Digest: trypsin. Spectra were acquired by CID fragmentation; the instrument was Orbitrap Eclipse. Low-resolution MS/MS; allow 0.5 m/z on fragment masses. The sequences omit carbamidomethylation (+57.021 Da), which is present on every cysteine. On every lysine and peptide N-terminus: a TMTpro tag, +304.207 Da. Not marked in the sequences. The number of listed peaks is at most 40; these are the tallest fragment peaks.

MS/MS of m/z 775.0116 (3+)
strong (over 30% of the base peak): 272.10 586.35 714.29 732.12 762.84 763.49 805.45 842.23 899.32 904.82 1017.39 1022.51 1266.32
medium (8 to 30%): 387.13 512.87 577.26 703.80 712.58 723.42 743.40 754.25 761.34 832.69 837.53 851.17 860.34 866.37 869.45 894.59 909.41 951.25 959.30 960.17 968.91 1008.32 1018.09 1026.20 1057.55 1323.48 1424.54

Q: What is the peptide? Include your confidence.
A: EEGGCGQDEGTGGAQAQDPR - 0.99

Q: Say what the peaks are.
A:
  904.82 b16++
  1017.39 b18-H2O++
  714.29 y6
  805.45 b14++
  842.23 y8
  272.10 y2
  1022.51 b7
  586.35 y5
  899.32 y9
  732.12 b12-H2O++
  1266.32 b9
  894.59 b6
  860.34 b15-H2O++
  837.53 b5
  960.17 b17-H2O++
  387.13 y3
  703.80 b11-H2O++
  712.58 b11++
  1424.54 b11
  968.91 b17++
  866.37 a6
  1323.48 b10
  869.45 b15++
  1057.55 y11
  1026.20 b18++

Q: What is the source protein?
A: Chloride intracellular channel protein 6 (Clic6, Q8BHB9), residues 62 to 81.